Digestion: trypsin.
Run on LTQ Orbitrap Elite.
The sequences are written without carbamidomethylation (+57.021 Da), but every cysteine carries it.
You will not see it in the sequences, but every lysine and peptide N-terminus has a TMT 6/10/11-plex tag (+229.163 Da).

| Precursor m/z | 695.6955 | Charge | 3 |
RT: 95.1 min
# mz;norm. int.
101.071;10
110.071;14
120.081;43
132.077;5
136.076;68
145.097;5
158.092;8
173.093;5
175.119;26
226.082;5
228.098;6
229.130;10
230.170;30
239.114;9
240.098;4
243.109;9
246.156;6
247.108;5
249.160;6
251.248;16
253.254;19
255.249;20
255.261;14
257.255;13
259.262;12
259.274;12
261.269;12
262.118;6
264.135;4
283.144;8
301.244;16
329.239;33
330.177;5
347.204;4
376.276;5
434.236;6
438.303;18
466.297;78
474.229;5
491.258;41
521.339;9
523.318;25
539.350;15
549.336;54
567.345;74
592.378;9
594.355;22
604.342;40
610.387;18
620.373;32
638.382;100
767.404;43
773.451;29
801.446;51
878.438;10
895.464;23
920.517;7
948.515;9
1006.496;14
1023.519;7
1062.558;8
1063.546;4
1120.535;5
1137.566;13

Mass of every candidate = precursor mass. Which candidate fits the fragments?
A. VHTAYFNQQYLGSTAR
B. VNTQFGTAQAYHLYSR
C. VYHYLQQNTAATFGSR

A, VHTAYFNQQYLGSTAR.

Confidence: firm
Marked peaks: 101.071 imm Q; 110.071 imm H; 120.081 imm F; 136.076 imm Y; 145.097 int TA-28; 158.092 y1-17; 173.093 int TA; 175.119 y1; 229.130 y2-17; 230.170 tag ion; 239.114 int HT; 243.109 int NQ; 246.156 y2; 262.118 int FN; 301.244 a1; 329.239 b1; 330.177 y3-17; 347.204 y3; 434.236 y4; 438.303 a2; 466.297 b2; 474.229 y5-17; 491.258 y5; 539.350 a3; 549.336 b3-18; 567.345 b3; 604.342 y6; 610.387 a4; 620.373 b4-18; 638.382 b4; 767.404 y7; 773.451 a5; 801.446 b5; 878.438 y8-17; 895.464 y8; 920.517 a6; 948.515 b6; 1006.496 y9-17; 1023.519 y9; 1062.558 b7; 1120.535 y10-17; 1137.566 y10